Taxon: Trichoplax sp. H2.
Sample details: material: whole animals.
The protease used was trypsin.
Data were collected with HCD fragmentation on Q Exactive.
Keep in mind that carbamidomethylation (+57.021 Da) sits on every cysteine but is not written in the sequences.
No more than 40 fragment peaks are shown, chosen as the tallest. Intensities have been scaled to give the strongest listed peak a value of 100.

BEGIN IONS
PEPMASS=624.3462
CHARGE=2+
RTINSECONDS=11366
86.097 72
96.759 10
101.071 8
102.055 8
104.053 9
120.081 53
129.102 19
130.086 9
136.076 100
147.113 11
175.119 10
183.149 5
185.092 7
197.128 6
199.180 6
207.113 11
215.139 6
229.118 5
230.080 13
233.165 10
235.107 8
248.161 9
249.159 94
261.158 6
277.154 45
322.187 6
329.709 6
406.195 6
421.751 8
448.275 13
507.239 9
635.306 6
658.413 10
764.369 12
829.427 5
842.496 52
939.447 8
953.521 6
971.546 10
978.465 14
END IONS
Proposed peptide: YLEPSPISLTK (secure)
Elemental formula: C58H94N12O18 | Explained intensity: 70% | Protein: Xaa-Pro aminopeptidase 1 (TRIADDRAFT_64367, B3SBN7) | Residues: 335-345 | Neutral mass: 1246.678 Da | Stretches of unproven order: Y1-L2, P4-S5, P6-I7, S8-L9
Peaks accounted for: 136.076: immonium Y; 249.159: a2; 86.097: immonium L/I; 842.496: y8; 277.154: b2; 129.102: y1-H2O; 448.275: y4; 147.113: y1; 658.413: y6; 971.546: y9; 130.086: y1-NH3; 248.161: y2; 421.751: y8++; 102.055: immonium E; 185.092: internal PS; 406.195: b3; 197.128: internal LT-H2O; 215.139: internal LT; 953.521: y9-H2O; 329.709: y6++